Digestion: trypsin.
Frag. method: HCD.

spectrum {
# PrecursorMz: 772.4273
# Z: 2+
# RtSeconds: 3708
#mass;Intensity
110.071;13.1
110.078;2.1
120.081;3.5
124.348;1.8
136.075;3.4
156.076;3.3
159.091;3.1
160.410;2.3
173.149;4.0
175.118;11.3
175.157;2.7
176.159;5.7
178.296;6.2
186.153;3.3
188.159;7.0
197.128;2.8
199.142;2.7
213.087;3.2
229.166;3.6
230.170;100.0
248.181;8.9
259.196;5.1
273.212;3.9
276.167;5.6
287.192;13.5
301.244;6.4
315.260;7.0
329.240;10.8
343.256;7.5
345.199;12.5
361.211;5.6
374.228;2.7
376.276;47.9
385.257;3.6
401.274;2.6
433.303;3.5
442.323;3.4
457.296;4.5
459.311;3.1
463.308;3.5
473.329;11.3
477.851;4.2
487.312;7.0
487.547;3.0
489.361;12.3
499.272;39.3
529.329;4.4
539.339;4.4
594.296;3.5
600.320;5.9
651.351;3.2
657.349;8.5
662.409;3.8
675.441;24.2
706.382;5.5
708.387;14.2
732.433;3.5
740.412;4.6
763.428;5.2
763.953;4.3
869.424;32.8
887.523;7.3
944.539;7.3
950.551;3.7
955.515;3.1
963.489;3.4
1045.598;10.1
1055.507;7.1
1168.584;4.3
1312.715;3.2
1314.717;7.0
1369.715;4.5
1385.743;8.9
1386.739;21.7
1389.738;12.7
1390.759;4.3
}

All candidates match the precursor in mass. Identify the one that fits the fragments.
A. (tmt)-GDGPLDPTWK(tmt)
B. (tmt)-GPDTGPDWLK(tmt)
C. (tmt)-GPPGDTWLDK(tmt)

Result: B, (tmt)-GPDTGPDWLK(tmt). b and y ions matched to peaks: 3 for A, 13 for B and 3 for C.

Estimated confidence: very strong, 99%
Identified fragments:
ion	m/z
imm(W)	159.091
cleaved tag	230.170
a1	259.196
b1	287.192
y1	376.276
y2	489.361
b3	499.272
b4	600.320
b5	657.349
y3	675.441
precursor-H2O^2	763.428
b7	869.424
y5	887.523
y6	944.539
y7	1045.598
b8	1055.507
b9	1168.584